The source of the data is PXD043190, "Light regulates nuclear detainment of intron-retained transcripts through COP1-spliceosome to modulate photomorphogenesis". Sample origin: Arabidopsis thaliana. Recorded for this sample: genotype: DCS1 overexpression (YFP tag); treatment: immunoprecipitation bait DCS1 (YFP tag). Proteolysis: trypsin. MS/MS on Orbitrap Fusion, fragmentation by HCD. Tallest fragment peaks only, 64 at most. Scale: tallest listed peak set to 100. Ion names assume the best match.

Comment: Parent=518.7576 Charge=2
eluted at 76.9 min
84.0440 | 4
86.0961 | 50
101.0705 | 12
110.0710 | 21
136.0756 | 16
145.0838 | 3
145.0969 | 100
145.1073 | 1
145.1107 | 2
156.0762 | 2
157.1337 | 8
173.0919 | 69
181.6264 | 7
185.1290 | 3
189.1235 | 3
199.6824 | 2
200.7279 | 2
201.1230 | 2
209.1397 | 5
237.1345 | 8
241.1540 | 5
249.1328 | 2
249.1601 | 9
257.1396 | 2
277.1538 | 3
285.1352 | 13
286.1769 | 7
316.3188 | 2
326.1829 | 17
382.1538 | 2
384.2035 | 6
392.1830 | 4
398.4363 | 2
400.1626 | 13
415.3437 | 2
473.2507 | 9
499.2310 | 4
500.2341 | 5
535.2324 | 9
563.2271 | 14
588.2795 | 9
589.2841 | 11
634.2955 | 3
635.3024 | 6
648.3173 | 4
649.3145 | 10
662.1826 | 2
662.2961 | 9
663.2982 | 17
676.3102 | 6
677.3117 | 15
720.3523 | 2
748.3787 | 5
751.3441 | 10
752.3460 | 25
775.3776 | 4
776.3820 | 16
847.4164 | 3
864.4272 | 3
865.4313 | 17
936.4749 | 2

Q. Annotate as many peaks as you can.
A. 189.12 is y(2)+ +VA, 326.18 is y(3)+ +H, 473.25 is y(4)+ +F, 588.28 is y(5)+ +D, 751.34 is y(6)+ +Y, 864.43 is y(7)+ +L, 173.09 is b(2)+ +TA, 286.18 is b(3)+ +L, 145.10 is a(2)+, 157.13 is int AL-CO, 185.13 is int AL, 209.14 is int HV-CO, 237.13 is int HV, 249.16 is int LY-CO, 257.14 is int FH-CO, 277.15 is int LY, 285.14 is int FH, 384.20 is int FHV, 392.18 is int LYD, 400.16 is int DFH, 499.23 is int DFHV, 563.23 is int YDFH, 86.10 is imm L/I, 110.07 is imm H, 136.08 is imm Y

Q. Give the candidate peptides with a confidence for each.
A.
1. TALYDFHVA (99%)

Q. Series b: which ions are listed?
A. b2 and b3.

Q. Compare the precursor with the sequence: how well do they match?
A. Error in ppm: -1.8 (calculated m/z 518.7585).

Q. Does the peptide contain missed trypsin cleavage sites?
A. No.

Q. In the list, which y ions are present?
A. y2, y3, y4, y5, y6 and y7.